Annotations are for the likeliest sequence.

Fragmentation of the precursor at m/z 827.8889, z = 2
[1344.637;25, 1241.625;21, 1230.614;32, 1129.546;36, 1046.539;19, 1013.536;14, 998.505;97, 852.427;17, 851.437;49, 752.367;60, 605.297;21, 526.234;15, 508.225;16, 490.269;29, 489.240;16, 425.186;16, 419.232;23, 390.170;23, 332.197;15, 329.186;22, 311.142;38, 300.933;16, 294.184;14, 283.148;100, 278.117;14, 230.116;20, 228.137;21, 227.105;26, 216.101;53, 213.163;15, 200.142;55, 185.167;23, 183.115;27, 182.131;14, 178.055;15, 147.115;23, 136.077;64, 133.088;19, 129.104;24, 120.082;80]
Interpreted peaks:
  147.115 y1
  332.197 y3
  419.232 y4
  490.269 y5
  605.297 y6
  752.367 y7
  851.437 y8
  998.505 y9
  1129.546 y10
  1344.637 y12
  311.142 b2
  425.186 b3
  526.234 b4
  129.104 y1-H2O
  508.225 b4-H2O
  283.148 a2
  216.101 internal NT
  278.117 internal YN
  120.082 imm(F)
  136.077 imm(Y)
Rank 1: FYNTMFVFDASGQK
Reliability: 90%
Modifications: none | Error: +8.2 ppm | Intensity explained: 65% | Bonds covered: 11 of 13 | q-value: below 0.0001 | Order taken from the database: F1-Y2, G12-Q13

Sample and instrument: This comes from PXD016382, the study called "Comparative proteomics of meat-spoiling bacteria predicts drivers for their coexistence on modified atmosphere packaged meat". The enzyme used for digestion was trypsin. The instrument in this experiment was Q Exactive HF-X; ions were fragmented by HCD.